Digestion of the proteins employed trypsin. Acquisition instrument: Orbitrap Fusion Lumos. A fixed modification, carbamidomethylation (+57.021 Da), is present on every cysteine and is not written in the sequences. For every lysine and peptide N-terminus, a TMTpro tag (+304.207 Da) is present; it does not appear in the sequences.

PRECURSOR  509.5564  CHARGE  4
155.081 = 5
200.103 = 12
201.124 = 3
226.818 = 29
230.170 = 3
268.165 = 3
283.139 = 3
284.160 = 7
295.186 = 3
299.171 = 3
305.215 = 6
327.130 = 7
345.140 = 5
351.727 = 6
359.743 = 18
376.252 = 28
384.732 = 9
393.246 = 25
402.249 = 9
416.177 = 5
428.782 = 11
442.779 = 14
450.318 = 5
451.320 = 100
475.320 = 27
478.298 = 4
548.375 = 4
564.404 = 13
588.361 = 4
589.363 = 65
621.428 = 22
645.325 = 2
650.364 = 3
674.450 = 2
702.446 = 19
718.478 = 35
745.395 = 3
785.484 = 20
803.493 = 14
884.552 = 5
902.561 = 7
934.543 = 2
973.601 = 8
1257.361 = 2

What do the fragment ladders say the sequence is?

At charge 4+, a precursor m/z of 509.5564 gives a neutral mass of 2034.196 Da.

y fragments, read from the C-terminus, starting with one water and one proton (19.018):
y1 451.320: +432.302 = K(+304.21)
y2 564.404: +113.084 = L/I
y3 621.428: +57.024 = G
y4 718.478: +97.050 = P
Step from the final y ion to the whole peptide (MH+): 1316.73 = a stretch that the mass alone does not identify

b ladder (N-terminus first), start = proton (1.007):
b1 376.252: +375.245 = A with the terminal +304.21
b2 475.320: +99.068 = V
b3 589.363: +114.043 = N
b4 702.446: +113.083 = L/I
b5 803.493: +101.047 = T
b6 902.561: +99.068 = V
b7 973.601: +71.040 = A

b 973.601 plus y 718.478 differs from the neutral mass plus two protons by 344.13 = a stretch that the mass alone does not identify

These singly charged ions give only part of the sequence: AVNLTVA[344.13]PGLK. L stands for leucine or isoleucine, which have the same mass.

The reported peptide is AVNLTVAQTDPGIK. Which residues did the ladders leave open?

344.13 Da is QTD, whose residues add up to 344.133.
Calculated mass 2034.197 Da; observed 2034.196 Da.

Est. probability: 99%
What each peak is: 155.08 [PG internal]; 200.10 [AQ internal]; 201.12 [TV internal]; 268.17 [PGI internal]; 299.17 [VAQ internal]; 305.22 [intact tag]; 327.13 [QTD-H2O internal]; 345.14 [QTD internal]; 359.74 [y4++]; 376.25 [b1]; 416.18 [AQTD internal]; 451.32 [y1]; 475.32 [b2]; 564.40 [y2]; 589.36 [b3]; 621.43 [y3]; 674.45 [a4]; 702.45 [b4]; 718.48 [y4]; 785.48 [b5-H2O]; 803.49 [b5]; 884.55 [b6-H2O]; 902.56 [b6]; 973.60 [b7]